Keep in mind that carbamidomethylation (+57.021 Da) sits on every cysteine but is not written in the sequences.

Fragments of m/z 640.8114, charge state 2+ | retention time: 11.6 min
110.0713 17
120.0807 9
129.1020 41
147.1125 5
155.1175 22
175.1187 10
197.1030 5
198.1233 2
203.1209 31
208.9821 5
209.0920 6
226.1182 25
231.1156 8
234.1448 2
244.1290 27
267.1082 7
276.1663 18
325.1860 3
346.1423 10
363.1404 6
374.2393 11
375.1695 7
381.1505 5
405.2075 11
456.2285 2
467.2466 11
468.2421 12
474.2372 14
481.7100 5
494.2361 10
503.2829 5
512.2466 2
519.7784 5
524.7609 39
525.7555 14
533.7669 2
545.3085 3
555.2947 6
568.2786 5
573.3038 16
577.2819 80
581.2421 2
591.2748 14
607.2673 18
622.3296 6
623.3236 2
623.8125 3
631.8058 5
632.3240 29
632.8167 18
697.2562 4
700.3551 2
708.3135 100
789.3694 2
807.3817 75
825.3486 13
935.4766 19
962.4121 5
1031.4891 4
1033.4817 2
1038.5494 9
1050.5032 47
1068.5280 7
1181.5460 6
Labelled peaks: y1 at 175.1187, a2 at 203.1209, b2 at 231.1156, internal DK at 244.1290, y2 at 276.1663, b3 at 346.1423, internal MDK at 375.1695, y3 at 405.2075, b4-H2O at 456.2285, y8++ at 468.2421, b4 at 474.2372, y9++ at 525.7555, a5 at 545.3085, b5-H2O at 555.2947, b5 at 573.3038, y10++ at 591.2748, y5 at 607.2673, prec-H2O++ at 631.8058, y6 at 708.3135, y7-H2O at 789.3694, y7 at 807.3817, y8 at 935.4766, y9-NH3 at 1033.4817, y9 at 1050.5032, y10 at 1181.5460
What it could be:
1) VMDKVTSDETR	0.99
Chemical formula: C51H89N15O21S | Mass error: +0.3 ppm | Backbone bonds with an ion: 9 of 10 | Organism: Homo sapiens | Observed mass: 1279.608 Da

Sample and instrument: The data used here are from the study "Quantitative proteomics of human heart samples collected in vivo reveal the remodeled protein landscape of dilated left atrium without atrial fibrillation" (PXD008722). Derived from Homo sapiens. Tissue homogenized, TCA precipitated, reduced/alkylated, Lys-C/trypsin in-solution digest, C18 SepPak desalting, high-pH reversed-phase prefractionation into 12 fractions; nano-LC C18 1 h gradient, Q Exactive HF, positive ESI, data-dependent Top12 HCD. Sample conditions: material: right atrium biopsy; clinical group: mitral valve regurgitation; fraction: 3. Digestion enzyme: trypsin. Fragmentation = HCD.